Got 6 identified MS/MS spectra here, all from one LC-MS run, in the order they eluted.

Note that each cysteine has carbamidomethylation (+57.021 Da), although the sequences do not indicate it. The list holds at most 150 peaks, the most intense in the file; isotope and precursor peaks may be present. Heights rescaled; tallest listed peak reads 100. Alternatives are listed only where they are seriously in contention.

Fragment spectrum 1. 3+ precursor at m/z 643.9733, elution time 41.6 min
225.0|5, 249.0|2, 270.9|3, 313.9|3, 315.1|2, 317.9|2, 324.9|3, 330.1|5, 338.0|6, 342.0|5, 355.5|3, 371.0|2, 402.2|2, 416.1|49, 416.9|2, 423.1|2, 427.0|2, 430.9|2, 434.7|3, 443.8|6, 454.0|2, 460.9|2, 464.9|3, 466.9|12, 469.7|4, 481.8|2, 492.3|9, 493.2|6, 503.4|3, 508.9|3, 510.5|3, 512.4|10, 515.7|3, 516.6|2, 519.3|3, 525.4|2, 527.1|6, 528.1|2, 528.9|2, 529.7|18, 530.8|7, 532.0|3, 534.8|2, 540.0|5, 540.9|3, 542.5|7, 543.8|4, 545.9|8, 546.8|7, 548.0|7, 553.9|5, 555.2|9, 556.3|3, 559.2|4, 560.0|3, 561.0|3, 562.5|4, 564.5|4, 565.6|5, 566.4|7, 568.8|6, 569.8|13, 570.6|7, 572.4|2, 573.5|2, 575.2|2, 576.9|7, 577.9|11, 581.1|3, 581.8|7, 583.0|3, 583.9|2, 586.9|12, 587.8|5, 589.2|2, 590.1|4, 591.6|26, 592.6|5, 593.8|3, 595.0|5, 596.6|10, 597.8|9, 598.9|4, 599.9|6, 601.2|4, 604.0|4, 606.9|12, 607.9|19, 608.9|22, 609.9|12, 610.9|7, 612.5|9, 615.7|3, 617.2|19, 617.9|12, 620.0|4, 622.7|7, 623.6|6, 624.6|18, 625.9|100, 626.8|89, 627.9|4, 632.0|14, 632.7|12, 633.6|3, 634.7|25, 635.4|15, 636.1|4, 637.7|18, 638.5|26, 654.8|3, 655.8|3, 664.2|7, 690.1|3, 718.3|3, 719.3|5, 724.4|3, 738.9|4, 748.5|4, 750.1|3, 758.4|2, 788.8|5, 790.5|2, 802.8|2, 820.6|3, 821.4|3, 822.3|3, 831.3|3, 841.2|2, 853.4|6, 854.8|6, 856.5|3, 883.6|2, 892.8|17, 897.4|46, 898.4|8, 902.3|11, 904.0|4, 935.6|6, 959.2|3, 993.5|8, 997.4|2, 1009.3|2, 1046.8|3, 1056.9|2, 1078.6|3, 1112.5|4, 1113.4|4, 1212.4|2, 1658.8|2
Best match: HSETTYVGPHAEQFQAK 0.90
Backbone bonds with an ion: 5 of 16 | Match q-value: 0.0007
What each peak is:
  225.0 b2
  555.2 b10++
  821.4 y7
  892.8 b16++
  897.4 y16++
  1112.5 y10

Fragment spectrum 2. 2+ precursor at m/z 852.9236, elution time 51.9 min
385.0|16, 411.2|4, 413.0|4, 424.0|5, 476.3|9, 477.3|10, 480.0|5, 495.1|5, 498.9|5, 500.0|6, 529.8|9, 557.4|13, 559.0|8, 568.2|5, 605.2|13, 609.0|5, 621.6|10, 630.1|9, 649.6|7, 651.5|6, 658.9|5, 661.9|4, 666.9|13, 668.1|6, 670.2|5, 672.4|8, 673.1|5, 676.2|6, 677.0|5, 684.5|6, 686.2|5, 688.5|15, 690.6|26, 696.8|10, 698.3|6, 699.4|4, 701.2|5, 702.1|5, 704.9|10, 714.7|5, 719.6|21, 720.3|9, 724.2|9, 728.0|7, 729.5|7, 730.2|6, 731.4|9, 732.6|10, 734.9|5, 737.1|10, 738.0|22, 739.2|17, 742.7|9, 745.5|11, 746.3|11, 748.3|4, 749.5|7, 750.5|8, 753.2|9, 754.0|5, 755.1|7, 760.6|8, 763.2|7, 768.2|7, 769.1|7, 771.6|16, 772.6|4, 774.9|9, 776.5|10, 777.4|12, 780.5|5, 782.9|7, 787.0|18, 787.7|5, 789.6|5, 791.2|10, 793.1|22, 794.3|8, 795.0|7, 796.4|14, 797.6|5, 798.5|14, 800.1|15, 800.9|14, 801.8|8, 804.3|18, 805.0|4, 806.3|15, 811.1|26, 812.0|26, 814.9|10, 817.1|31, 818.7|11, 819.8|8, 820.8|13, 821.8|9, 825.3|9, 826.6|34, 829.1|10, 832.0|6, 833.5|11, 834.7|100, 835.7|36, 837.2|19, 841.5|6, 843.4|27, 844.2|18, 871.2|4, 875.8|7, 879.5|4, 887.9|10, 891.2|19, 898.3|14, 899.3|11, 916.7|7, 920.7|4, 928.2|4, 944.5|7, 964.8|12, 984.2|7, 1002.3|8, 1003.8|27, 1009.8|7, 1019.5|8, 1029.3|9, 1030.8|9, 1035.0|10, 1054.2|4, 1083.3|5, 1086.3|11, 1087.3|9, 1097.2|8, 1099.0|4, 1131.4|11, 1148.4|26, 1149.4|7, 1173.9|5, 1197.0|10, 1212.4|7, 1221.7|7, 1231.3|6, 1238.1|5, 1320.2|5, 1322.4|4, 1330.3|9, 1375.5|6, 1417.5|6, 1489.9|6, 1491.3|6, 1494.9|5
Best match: TIDQVEQNTAETSIR 0.90
Backbone bonds with an ion: 7 of 14 | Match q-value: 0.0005
What each peak is:
  476.3 y4
  557.4 b5
  605.2 y5
  688.5 y12++
  777.4 y7
  796.4 b7-H2O
  1019.5 y9
  1029.3 b9
  1148.4 y10
  1149.4 y10 M+1

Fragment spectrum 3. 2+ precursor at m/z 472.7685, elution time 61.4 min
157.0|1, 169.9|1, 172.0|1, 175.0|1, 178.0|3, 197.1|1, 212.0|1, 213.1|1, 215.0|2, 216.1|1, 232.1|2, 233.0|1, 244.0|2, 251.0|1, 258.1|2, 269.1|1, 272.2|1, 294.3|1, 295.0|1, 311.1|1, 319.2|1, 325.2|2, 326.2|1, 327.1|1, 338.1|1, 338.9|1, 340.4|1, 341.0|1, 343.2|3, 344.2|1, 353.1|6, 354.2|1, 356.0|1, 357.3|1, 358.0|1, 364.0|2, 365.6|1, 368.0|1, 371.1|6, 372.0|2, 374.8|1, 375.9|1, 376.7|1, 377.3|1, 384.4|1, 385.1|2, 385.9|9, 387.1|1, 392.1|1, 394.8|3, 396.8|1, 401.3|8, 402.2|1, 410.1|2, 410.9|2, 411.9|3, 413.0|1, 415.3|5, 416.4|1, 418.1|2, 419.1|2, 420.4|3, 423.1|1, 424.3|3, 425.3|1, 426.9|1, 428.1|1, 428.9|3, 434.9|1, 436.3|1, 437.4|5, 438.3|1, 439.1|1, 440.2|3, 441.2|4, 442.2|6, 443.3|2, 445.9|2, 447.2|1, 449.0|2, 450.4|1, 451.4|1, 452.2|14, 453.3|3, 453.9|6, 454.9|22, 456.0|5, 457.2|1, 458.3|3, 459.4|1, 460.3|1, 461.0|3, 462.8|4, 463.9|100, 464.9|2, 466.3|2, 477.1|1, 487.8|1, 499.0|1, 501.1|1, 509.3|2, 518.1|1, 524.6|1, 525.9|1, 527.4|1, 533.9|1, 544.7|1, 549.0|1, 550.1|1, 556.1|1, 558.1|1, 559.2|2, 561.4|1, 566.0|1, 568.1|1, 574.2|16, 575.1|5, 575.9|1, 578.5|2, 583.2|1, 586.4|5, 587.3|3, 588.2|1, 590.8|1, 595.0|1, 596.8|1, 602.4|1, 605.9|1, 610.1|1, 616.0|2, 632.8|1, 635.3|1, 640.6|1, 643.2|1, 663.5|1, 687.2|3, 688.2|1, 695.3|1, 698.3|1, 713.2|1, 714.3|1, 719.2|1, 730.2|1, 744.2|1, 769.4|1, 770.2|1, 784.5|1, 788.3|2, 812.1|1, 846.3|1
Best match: VGTIVGWGR 0.99
Backbone bonds with an ion: 4 of 8 | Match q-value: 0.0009
What each peak is:
  232.1 y2
  258.1 b3
  371.1 b4
  385.9 y7-H2O++
  401.3 y3-NH3
  402.2 y3-NH3 M+1
  418.1 y3
  452.2 b5-H2O
  453.3 b5-H2O M+1
  458.3 y4-NH3
  459.4 y4-NH3 M+1
  463.9 p-H2O++
  509.3 b6-H2O
  574.2 y5
  575.1 y5 M+1

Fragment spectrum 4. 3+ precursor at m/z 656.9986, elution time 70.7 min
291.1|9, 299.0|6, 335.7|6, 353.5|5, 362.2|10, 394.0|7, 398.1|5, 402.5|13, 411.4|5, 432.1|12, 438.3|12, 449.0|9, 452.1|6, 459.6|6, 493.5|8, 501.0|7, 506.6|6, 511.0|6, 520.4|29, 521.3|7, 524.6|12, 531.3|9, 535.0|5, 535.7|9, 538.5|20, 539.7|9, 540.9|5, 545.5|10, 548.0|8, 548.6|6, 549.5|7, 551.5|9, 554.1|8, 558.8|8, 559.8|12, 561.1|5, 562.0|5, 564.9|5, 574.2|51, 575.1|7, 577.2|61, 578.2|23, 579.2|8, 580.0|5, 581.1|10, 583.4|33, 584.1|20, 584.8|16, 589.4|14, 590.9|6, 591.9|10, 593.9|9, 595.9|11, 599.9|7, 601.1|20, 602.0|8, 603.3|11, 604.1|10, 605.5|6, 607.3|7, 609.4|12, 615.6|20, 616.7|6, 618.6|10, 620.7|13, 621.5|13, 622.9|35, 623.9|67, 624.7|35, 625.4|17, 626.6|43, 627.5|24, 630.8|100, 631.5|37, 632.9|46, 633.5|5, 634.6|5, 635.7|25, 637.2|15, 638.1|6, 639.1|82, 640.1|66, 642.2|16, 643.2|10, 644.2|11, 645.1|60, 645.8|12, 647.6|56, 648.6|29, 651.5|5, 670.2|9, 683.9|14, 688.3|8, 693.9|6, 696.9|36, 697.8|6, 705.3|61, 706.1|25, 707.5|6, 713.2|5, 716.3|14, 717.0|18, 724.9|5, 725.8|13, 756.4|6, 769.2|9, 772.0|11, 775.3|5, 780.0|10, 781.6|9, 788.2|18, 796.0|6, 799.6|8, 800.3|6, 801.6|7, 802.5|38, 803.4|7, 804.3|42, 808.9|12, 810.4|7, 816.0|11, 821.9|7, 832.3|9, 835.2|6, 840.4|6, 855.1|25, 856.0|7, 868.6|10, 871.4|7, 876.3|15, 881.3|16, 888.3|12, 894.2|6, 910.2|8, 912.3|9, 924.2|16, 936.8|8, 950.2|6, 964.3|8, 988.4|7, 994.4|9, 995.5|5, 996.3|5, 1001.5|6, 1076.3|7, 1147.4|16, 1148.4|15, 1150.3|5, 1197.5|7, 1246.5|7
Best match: EMGGDLAHVAIAVQGASAGSK 0.99
Backbone bonds with an ion: 12 of 20 | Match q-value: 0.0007
What each peak is:
  291.1 y3
  362.2 y4
  438.3 y10++
  449.0 y5
  574.2 b12-H2O++
  577.2 y7
  578.2 y7 M+1
  583.4 b12++
  603.3 b6
  623.9 b13-H2O++
  632.9 b13++
  683.9 y15++
  696.9 b14++
  705.3 y8
  706.1 y8 M+1
  804.3 y9
  855.1 y19++
  868.6 b19++
  910.2 b9
  988.4 y11

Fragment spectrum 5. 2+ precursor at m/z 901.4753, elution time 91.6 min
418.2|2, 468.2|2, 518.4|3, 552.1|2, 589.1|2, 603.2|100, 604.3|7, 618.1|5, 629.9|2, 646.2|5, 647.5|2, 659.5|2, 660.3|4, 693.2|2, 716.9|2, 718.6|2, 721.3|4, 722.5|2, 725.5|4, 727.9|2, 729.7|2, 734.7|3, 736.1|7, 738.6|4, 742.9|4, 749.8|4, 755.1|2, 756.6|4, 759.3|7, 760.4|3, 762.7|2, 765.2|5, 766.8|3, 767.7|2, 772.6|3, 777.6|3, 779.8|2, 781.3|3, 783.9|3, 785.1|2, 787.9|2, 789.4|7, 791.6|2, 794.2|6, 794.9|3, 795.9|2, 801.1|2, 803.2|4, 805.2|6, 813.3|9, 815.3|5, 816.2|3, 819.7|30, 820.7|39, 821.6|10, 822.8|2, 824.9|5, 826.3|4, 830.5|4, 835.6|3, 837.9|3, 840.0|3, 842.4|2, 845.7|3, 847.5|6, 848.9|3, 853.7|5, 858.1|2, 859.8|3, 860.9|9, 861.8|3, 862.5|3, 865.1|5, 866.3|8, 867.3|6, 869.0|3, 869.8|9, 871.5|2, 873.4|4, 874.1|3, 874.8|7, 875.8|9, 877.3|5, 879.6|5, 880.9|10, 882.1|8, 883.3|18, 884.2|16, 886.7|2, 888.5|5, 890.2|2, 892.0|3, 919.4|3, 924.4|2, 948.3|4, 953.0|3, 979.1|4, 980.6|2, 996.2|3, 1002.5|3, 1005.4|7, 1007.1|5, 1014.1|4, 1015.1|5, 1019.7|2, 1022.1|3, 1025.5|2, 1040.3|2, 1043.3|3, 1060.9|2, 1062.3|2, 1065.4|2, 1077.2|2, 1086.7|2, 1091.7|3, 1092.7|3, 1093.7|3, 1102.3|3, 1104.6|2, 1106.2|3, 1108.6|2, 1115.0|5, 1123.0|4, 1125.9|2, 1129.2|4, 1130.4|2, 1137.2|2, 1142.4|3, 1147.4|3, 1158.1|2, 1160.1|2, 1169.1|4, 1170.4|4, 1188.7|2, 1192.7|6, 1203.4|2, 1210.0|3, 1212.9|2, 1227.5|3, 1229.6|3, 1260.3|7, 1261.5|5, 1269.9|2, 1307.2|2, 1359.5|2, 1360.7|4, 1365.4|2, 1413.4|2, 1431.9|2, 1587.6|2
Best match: TILDVGCGGGILSEALAR 0.90
Backbone bonds with an ion: 3 of 17 | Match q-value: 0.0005
What each peak is:
  646.2 y6
  873.4 b9
  1587.6 y16

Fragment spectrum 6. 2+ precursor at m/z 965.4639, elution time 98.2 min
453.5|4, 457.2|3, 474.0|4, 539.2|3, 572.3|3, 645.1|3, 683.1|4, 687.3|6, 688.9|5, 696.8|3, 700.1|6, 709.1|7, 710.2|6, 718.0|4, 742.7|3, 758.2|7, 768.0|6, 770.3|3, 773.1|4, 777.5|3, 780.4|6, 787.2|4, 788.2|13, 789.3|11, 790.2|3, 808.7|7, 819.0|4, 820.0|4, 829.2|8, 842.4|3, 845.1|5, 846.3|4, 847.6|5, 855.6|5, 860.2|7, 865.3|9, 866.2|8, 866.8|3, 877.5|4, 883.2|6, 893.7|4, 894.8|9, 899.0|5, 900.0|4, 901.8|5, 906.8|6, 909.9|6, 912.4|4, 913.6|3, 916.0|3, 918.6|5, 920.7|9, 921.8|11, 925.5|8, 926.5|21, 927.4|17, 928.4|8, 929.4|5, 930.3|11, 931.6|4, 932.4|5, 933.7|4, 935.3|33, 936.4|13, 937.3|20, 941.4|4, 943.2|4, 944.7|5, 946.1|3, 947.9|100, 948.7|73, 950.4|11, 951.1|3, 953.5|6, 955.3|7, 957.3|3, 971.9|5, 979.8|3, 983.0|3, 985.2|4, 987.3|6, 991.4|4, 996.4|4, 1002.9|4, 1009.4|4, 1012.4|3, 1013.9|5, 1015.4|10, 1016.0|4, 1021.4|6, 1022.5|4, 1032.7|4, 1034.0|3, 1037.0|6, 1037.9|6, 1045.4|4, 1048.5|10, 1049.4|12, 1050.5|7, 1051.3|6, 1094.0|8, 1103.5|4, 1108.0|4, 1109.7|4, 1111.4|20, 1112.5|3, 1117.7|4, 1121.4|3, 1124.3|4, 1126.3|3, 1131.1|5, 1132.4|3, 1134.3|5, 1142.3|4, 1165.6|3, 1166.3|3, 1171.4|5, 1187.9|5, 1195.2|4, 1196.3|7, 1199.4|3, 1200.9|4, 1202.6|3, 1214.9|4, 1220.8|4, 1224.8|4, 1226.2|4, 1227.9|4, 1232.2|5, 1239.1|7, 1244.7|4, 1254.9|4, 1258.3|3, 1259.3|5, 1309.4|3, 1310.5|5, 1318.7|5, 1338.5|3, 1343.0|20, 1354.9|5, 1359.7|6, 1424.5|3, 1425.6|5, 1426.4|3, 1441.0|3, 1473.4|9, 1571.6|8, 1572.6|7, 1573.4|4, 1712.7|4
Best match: SGTIFDNFLFTDDPAAAK 0.90
Backbone bonds with an ion: 9 of 17 | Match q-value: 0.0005
What each peak is:
  457.2 y5
  687.3 y7
  770.3 y8-H2O
  788.2 y8
  865.3 b8-NH3
  921.8 y17++
  935.3 y9
  936.4 y9 M+1
  1048.5 y10
  1142.3 b10
  1424.5 y13
  1473.4 b13
  1571.6 y14
  1572.6 y14 M+1
  1712.7 b16

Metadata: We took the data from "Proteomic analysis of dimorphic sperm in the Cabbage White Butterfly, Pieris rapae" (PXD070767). The sample was sourced from Pieris rapae rapae. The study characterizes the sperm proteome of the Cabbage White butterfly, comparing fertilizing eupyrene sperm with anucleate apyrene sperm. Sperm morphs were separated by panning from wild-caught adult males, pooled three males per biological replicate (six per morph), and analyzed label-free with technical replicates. The digest was prepared with trypsin. Spectra were recorded on Orbitrap Fusion Lumos using CID fragmentation. Fragment masses are of low resolution, good to about 0.5 m/z.